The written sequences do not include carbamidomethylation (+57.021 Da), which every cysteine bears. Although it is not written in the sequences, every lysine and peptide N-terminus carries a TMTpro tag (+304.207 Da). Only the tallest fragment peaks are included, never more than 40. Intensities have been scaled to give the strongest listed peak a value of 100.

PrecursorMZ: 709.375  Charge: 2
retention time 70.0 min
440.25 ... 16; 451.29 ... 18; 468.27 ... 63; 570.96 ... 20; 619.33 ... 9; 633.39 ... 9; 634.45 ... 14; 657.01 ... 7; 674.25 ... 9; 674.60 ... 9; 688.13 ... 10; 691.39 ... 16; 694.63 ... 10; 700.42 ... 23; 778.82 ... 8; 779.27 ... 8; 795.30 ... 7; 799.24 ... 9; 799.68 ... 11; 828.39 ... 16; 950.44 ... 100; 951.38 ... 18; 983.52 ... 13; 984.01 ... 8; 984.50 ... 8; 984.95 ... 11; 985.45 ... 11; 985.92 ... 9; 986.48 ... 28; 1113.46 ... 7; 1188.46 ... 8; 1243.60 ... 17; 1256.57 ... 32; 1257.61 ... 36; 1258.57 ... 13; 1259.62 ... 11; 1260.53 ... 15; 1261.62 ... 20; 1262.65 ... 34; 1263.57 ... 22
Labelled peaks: 619.33 [y5] | 950.44 [y8 +PYA] | 468.27 [b1 +Y] | 799.24 [b4 +PYA] | 1243.60 [b8] | 440.25 [a1] | 951.38 [y8 isotope]
First choice: YPYAPFAER 90%
Modifications: only the fixed ones
Molecular formula: C62[13C]7H97N13[15N]2O17
Share of listed intensity explained: 33%
Bond coverage: 3 of 8
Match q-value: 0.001
Source protein: Nickel ABC transporter, periplasmic nickel-binding protein nikA2 (KY5_0784c, A0A291Q2H3)
Position in protein: 158-166
Organism: Streptomyces formicae

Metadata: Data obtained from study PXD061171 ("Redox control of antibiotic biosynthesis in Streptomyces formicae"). Sample source (organism): Streptomyces formicae. Recorded for this sample: material: whole-cell biomass; medium: SFM agar; time: 5 days growth. Digestion: trypsin. Spectra from Orbitrap Eclipse, fragmentation method CID. Fragment masses are of low resolution, good to about 0.5 m/z.